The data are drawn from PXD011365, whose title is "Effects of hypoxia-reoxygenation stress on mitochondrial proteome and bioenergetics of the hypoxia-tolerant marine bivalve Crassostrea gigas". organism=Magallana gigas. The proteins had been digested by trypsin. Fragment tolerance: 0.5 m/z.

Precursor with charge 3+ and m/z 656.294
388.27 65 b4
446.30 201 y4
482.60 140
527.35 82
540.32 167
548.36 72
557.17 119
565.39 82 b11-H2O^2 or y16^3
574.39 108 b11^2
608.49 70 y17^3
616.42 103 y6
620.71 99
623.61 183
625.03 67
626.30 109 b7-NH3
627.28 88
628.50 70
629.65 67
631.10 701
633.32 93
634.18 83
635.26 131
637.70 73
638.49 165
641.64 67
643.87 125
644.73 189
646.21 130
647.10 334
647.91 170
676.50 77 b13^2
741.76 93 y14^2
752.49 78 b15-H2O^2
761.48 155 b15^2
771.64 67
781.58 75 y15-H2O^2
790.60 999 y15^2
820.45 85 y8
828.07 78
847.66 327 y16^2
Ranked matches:
1. SGENPGTM[Oxidation]HGYGFGLPSSR, 90%
Formula: C83H123N25O29S
Calculated mass: 1965.8639 Da
From protein: Protein-serine/threonine kinase (CGI_10025674, K1RCK5)
Residues: 359-377
Species: Magallana gigas
Observed mass: 1965.860 Da